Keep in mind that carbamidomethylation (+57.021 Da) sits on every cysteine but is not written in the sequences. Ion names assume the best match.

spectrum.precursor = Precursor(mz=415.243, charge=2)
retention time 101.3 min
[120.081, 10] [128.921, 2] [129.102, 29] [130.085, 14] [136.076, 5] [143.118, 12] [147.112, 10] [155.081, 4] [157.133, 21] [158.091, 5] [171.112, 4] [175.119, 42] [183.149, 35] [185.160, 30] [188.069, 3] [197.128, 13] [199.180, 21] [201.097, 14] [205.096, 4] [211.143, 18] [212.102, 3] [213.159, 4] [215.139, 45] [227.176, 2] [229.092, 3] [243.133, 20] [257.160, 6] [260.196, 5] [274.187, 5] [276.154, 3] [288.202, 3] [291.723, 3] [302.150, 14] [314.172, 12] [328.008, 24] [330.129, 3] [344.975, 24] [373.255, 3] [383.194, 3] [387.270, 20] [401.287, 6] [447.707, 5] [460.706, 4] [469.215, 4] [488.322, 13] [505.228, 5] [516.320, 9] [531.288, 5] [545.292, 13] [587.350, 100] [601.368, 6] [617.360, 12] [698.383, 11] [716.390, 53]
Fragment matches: 175.119 y1, 274.187 y2, 387.270 y3, 587.350 y5, 716.390 y6, 243.133 b2, 314.172 b3, 158.091 y1-NH3, 257.160 y2-NH3, 698.383 y6-H2O, 215.139 a2, 213.159 IV internal, 330.129 EAE internal
Rank 1: IEAEIVR (prob. 99%)
Mods: none
Calculated mass: 828.4705 Da
Intensity explained: 44%
Source protein: Sphingosine-1-phosphate lyase 1 (SGPL1, O95470)
Species: Homo sapiens
Neutral mass: 828.471 Da
Residues the ladder does not order: none

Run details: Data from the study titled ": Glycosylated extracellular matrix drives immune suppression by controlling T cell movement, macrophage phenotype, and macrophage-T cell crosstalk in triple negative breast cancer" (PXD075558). The sample comes from Homo sapiens. Enzyme: trypsin. For these measurements the instrument was Q Exactive.